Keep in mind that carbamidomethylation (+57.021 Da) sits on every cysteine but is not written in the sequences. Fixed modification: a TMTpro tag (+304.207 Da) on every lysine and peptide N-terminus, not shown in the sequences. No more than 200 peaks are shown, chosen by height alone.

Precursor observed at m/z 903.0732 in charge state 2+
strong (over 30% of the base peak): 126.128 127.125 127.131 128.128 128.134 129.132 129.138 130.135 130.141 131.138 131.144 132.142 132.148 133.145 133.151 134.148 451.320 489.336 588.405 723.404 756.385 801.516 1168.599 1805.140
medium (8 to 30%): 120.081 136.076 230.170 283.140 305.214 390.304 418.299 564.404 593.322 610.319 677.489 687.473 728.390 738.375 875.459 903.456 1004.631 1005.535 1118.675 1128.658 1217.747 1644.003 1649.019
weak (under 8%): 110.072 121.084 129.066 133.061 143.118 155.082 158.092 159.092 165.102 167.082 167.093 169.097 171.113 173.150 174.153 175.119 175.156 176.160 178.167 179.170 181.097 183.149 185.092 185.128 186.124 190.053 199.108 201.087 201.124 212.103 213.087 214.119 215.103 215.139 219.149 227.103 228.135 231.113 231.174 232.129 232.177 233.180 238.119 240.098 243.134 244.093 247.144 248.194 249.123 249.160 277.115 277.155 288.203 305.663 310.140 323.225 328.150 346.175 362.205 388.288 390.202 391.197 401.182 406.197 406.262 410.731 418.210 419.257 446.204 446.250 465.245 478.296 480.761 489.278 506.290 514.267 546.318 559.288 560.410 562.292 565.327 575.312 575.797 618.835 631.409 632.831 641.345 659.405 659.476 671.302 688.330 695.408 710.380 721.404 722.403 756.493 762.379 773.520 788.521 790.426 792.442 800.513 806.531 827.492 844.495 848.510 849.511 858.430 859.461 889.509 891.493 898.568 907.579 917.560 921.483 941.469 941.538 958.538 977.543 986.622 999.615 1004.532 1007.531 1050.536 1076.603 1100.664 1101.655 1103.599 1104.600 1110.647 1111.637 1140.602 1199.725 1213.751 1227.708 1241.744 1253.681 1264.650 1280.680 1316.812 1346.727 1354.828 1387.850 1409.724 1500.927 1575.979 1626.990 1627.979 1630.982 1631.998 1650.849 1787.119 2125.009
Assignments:
m/z 1805.140: p
m/z 134.148: tag reporter
m/z 131.138: tag reporter
m/z 132.148: tag reporter
m/z 128.128: tag reporter
m/z 132.142: tag reporter
m/z 133.151: tag reporter
m/z 127.125: tag reporter
m/z 128.134: tag reporter
m/z 130.141: tag reporter
m/z 133.145: tag reporter
m/z 129.138: tag reporter
m/z 129.132: tag reporter
m/z 588.405: b3
m/z 127.131: tag reporter
m/z 130.135: tag reporter
m/z 126.128: tag reporter
m/z 131.144: tag reporter
m/z 489.336: b2
m/z 451.320: y1
m/z 801.516: b5
m/z 418.299: b1
m/z 1004.631: y6
m/z 687.473: b4
m/z 564.404: y2
m/z 305.214: cleaved tag
m/z 1118.675: y7
m/z 677.489: y3
m/z 390.304: a1
m/z 1217.747: y8
m/z 1128.658: b8
m/z 1241.744: b9
m/z 806.531: y4
m/z 1387.850: y10
m/z 560.410: a3
m/z 1354.828: b10
m/z 1316.812: y9
m/z 773.520: a5
m/z 999.615: b7
m/z 907.579: y5
m/z 986.622: y6-H2O
m/z 659.476: y3-H2O
m/z 1100.664: y7-H2O
m/z 328.150: internal PTE
m/z 310.140: internal PTE-H2O
m/z 1110.647: b8-H2O
m/z 898.568: b6
m/z 1199.725: y8-H2O
m/z 788.521: y4-H2O
m/z 1111.637: b8-NH3
m/z 1213.751: a9
Leading candidate: LAVVNPTEILK
Match confidence: secure
Modifications: only the fixed ones
Monoisotopic mass: 1804.1319 Da
Precursor error: -0.0 ppm
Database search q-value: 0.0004
Protein: DnaJ homolog subfamily C member 13 (DNAJC13, A0A9F5IX08)
Taxon: Python bivittatus
Precursor neutral mass: 1804.132 Da
Order not shown by the fragments: none

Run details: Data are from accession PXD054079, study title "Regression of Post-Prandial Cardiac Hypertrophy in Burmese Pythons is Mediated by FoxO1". The specimen is from Python bivittatus. Experimental condition: material: heart ventricle tissue; mixed: pooled feeding timepoints (TMT multiplex). The proteins had been digested by trypsin. Mass spectrometer: Q Exactive HF-X. Charge deconvolution was applied to those fragments whose charge was readable.